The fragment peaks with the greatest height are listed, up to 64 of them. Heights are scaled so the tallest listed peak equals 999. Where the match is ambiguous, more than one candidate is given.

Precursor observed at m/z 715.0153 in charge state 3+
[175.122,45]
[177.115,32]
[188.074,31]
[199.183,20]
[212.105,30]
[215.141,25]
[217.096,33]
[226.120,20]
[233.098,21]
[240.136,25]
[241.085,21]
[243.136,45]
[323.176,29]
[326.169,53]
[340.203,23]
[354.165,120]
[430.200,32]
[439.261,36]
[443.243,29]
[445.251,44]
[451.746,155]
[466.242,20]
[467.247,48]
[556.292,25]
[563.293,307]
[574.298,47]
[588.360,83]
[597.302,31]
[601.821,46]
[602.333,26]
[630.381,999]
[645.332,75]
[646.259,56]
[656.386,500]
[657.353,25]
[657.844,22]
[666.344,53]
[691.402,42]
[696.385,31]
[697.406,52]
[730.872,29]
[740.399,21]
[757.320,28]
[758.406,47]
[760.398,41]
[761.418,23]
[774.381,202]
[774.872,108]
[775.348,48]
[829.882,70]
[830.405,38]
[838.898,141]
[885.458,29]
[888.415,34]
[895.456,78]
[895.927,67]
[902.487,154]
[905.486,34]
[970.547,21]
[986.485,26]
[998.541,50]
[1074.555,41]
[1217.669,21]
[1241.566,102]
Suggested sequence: (pyro)-QEILESEEKGDPNKPSGFR 99%
Monoisotopic mass: 2142.0229 Da; Share of listed intensity explained: 39%; Source protein: PDZ and LIM domain protein 1 (PDLIM1, O00151); Location: 220-238; Species: Homo sapiens
Fragment matches: 175.122 y_1; 241.085 b_2; 326.169 a_3; 340.203 internal PNK; 354.165 b_3; 443.243 y_8-17^2+; 451.746 y_8^2+; 466.242 y_4; 467.247 b_4; 563.293 y_5; 597.302 y_16^3+; 601.821 y_11^2+; 666.344 y_12^2+; 691.402 y_6; 730.872 y_13^2+; 774.381 y_14^2+; 829.882 y_15-18^2+; 830.405 b_15-18^2+; 838.898 y_15^2+; 885.458 y_8-17; 895.456 y_16^2+; 902.487 y_8; 1074.555 y_10; 1241.566 b_11

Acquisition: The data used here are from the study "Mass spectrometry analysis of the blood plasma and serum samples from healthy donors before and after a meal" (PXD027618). The analysed material came from Homo sapiens. Recorded for this sample: material: blood serum; clinical group: healthy; extract: endogenous peptides (below 10 kDa ultrafiltrate, C18 desalted). Enzyme: none (no digestion step). Mass spectrometer: Q Exactive HF.